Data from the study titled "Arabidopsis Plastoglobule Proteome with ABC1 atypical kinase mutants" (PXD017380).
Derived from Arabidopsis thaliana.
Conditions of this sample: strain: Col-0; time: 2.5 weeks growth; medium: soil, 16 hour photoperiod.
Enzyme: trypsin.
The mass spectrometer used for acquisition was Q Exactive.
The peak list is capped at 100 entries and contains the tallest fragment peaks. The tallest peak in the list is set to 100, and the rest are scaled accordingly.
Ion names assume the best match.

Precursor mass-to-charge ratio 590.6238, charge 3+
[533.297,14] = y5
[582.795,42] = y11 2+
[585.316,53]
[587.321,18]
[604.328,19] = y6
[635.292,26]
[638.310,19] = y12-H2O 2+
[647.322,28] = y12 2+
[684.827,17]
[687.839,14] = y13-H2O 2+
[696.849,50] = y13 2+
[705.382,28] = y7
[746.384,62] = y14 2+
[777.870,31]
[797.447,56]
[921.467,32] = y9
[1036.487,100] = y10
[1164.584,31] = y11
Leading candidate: DYVVEKN(+0.98)SETADTLGK (almost certain, 98%)
Modified residues: deamidation on N7
Elemental formula: C75H120N18O31
Monoisotopic mass: 1768.8367 Da
Error: +7.3 ppm
Explained intensity: 69%
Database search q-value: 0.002
Precursor neutral mass: 1768.850 Da
Residues the ladder does not order: D1-Y2, S8-E9, D12-K16